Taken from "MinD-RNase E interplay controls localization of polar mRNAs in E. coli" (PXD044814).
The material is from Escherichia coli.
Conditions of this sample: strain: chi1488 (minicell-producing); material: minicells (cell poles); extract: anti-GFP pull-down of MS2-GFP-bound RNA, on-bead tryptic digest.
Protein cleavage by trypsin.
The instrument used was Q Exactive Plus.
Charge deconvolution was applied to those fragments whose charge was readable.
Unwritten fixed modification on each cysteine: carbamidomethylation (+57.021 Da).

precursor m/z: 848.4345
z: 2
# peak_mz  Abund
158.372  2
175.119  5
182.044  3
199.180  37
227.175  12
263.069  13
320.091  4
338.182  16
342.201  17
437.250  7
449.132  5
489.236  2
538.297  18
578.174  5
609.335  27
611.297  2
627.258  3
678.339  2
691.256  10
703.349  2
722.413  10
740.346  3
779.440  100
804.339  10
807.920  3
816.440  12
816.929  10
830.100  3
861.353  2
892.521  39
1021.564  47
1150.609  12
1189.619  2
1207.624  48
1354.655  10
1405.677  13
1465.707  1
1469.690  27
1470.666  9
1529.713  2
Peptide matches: {"LIDM(+15.99)GEEIGLATVYR": 0.99}
Modified residues: oxidation on M4; Molecular formula: C74H122N18O25S; Mass error: -0.3 ppm; Share of listed intensity explained: 85%; Cleavages seen: 13 of 14; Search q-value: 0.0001; Source protein: Ferric uptake regulation protein (fur, P0A9B1); Residues: 43-57; Protein's organism: Escherichia coli; Measured neutral mass: 1694.854 Da; Residues the ladder does not order: none
Fragment assignments:
175.12  y1+
199.18  a2+
227.18  b2+
263.07  internal DM(+15.99)
320.09  internal DM(+15.99)G
338.18  y2+
342.20  b3+
437.25  y3+
449.13  internal DM(+15.99)GE
489.24  b4+
538.30  y4+
609.34  y5+
722.41  y6+
740.35  b7-CH4SO+
779.44  y7+
804.34  b7+
892.52  y8+
1021.56  y9+
1150.61  y10+
1189.62  y11-H2O+
1207.62  y11+
1354.66  y12+
1469.69  y13+